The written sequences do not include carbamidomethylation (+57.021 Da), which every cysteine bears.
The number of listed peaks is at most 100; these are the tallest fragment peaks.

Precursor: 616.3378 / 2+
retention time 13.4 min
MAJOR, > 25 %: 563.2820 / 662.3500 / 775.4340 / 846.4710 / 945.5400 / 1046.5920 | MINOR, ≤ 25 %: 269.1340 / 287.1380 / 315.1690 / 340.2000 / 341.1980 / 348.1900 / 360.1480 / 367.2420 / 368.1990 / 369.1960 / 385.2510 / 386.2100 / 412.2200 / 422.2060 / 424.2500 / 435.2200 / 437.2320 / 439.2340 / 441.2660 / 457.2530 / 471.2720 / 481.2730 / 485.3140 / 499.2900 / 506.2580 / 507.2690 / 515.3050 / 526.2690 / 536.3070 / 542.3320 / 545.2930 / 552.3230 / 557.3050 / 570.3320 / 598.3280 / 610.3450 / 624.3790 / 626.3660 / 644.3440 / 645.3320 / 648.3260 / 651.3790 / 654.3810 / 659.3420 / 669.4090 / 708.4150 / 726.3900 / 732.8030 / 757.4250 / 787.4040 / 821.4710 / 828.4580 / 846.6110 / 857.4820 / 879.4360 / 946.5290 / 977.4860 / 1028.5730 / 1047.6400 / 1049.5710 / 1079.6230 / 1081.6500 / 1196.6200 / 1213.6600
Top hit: GQTVALVGASGSGK (0.99)
Modified residues: none
Chemical formula: C51H90N16O19
Calculated monoisotopic mass: 1230.6568 Da
Explained intensity: 80%
Cleavages seen: 9 of 13
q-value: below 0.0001
Order not fixed by the main ion series: G1-Q2, G11-K14
Peak identities: 287.1380 b3 | 315.1690 VGAS internal | 348.1900 y4 | 368.1990 b4-H2O | 386.2100 b4 | 435.2200 y5 | 439.2340 b5-H2O | 506.2580 y6 | 542.3320 a6 | 552.3230 b6-H2O | 563.2820 y7 | 570.3320 b6 | 644.3440 y8-H2O | 645.3320 y8-NH3 | 651.3790 b7-H2O | 662.3500 y8 | 708.4150 b8-H2O | 757.4250 y9-H2O | 775.4340 y9 | 828.4580 y10-H2O | 846.4710 y10 | 945.5400 y11 | 1028.5730 y12-H2O | 1046.5920 y12

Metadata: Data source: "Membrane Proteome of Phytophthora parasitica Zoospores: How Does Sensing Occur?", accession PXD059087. Sample: Phytophthora nicotianae. The sample: material: zoospore flagella membrane fraction; time: zoospore stage; medium: V8 liquid medium, then 2% water agar for 7 days, zoospores released in water; extract: membrane-enriched (Mem-PER), SDS-PAGE gel band in-gel tryptic digest. The protein sample was treated with trypsin for digestion. Mass spectrometer used: timsTOF Pro.